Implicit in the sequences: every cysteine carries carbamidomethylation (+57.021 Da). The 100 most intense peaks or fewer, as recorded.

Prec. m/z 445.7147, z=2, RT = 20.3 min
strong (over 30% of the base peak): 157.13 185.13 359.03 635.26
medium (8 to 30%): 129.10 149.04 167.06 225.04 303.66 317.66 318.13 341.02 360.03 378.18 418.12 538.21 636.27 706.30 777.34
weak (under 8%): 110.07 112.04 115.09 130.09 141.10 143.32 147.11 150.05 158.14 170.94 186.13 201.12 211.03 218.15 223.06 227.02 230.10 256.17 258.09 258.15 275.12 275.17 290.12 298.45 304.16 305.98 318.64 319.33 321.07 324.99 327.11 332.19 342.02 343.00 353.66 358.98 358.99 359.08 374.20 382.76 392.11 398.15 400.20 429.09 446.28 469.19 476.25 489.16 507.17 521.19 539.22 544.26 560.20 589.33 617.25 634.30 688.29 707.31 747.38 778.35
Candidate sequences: {"IAAPCCAK": "near certain"}
Formula: C36H63N11O11S2 | Calculated mass: 889.4150 Da | Cleavages seen: 7 of 7 | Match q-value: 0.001 | Protein: (R)-2-hydroxy-4-methylpentanoate CoA-transferase (hadA, Q5U921) | Species: Clostridioides difficile | Precursor neutral mass: 889.415 Da | Peptide ends: one end was not made by the enzyme | Residues whose order the peaks leave open: none
Labelled peaks:
y1-H2O	129.10
y1-NH3	130.09
y1	147.11
a2	157.13
a2 isotope	158.14
b2	185.13
b2 isotope	186.13
y2-NH3	201.12
y2	218.15
internal PC-CO	230.10
b3	256.17
internal PC	258.09
y5 2+	318.13
y5 2+ isotope	318.64
internal CC	321.07
y6 2+	353.66
y3	378.18
internal CCA	392.11
internal PCC	418.12
internal APCC	489.16
y4-NH3	521.19
y4	538.21
y4 isotope	539.22
y5	635.26
y5 isotope	636.27
y6	706.30
y6 isotope	707.31
y7	777.34
y7 isotope	778.35

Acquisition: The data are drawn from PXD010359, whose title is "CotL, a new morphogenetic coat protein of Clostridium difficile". The sample was obtained from Clostridioides difficile 630. Sample details: strain: 630; material: spores; extract: total spore proteins, urea 8 M. Proteins were proteolysed with trypsin. Instrument = Q Exactive HF; fragmentation = HCD.